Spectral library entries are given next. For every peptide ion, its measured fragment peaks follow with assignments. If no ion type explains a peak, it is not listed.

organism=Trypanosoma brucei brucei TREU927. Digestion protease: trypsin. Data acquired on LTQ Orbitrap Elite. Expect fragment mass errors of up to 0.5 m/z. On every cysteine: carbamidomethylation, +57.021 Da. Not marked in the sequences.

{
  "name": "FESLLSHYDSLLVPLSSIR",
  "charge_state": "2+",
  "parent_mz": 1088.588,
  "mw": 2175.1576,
  "mz_values": [346.1, 462.3, 654.4, 655.4, 672.5, 673.5, 771.5, 772.5, 786.5, 794.2, 796.5, 814.5, 884.7, 885.6, 949.6, 950.9, 959.6, 977.6, 978.6, 997.7, 998.8, 1066.7, 1067.8, 1179.7, 1180.7, 1199.8, 1200.9, 1274.7, 1362.9, 1363.9, 1387.8, 1405.8, 1406.8, 1476.9, 1486.9, 1487.9, 1499.9, 1500.9, 1504.9, 1505.9, 1587.0, 1588.0, 1700.1, 1715.0],
  "intensity_values": [25, 41, 45, 58, 1000, 296, 220, 80, 32, 24, 51, 56, 141, 76, 21, 111, 19, 83, 25, 60, 25, 19, 23, 28, 20, 157, 90, 60, 207, 139, 22, 190, 101, 22, 53, 44, 128, 88, 523, 356, 132, 141, 20, 19],
  "label": ["b3-H2O", "y4", "y6-H2O", "y6-NH3", "y6", "y6 M+1", "y7", "y7 M+1", "a7", "y14++", "b7-H2O", "b7", "y8", "y8 M+1", "a8", "y17++", "b8-H2O", "b8", "b8 M+1", "y9", "y9 M+1", "y10-H2O", "y10-NH3", "b10", "b10 M+1", "y11", "y11 M+1", "b11-H2O", "y12", "y12 M+1", "b12-H2O", "b12", "b12 M+1", "a13", "b13-H2O", "b13-H2O M+1", "y13", "y13 M+1", "b13", "b13 M+1", "y14", "y14 M+1", "y15", "b15"]
}
Estimated probability: 99%